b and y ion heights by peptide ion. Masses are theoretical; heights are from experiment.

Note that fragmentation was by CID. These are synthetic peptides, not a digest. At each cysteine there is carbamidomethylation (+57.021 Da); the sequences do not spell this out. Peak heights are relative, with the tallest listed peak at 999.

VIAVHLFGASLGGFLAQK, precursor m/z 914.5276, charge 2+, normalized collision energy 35
[275.171,20] y2
[284.197,60] b3
[346.208,100] y3
[383.265,60] b4
[454.771,20] b9++
[459.293,80] y4
[460.764,20] y9++
[496.282,20] y10++
[498.287,30] b10++
[520.324,280] b5
[524.793,30] y11++
[583.340,20] b12++
[598.327,20] y12++
[606.361,120] y5
[611.851,40] b13++
[633.408,519] b6
[654.869,40] y13++
[663.382,160] y6
[685.385,40] b14++
[720.404,480] y7
[723.399,480] y14++
[741.927,30] b15++
[772.933,110] y15++
[777.446,50] b16++
[780.477,470] b7
[808.451,270] y16++
[833.488,240] y8
[837.498,160] b8
[841.475,120] b17++
[864.993,50] y17++
[908.535,90] b9
[920.520,120] y9
[991.557,180] y10
[995.567,120] b10
[1048.579,719] y11
[1108.651,100] b11
[1165.673,110] b12
[1195.647,999] y12
[1222.694,70] b13
[1308.731,470] y13
[1369.763,110] b14
[1445.790,270] y14
[1482.847,160] b15
[1544.858,20] y15
[1553.884,90] b16
[1681.942,40] b17

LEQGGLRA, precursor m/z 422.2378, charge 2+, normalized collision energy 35
[243.134,559] b2
[246.156,80] y2
[301.174,330] y6++
[359.240,30] y3
[365.696,50] y7++
[371.193,210] b3
[377.714,210] b7++
[416.262,100] y4
[473.283,430] y5
[485.235,10] b5
[598.320,20] b6
[601.342,999] y6
[730.384,50] y7

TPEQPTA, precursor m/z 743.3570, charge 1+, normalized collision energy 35
[288.155,100] y3
[328.150,30] b3
[416.214,60] y4
[456.209,999] b4
[545.257,10] y5
[553.262,20] b5
[642.309,30] y6
[654.309,90] b6

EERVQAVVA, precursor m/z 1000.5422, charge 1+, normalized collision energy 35
[415.194,100] b3
[487.287,20] y5
[514.262,80] b4
[642.321,20] b5
[713.358,70] b6
[742.457,400] y7
[812.426,180] b7
[871.500,999] y8
[911.495,370] b8

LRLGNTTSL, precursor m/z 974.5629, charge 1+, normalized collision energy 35
[383.277,10] b3
[554.341,30] b5
[592.294,10] y6
[655.389,30] b6
[705.378,40] y7
[756.436,30] b7
[843.468,100] b8
[861.479,999] y8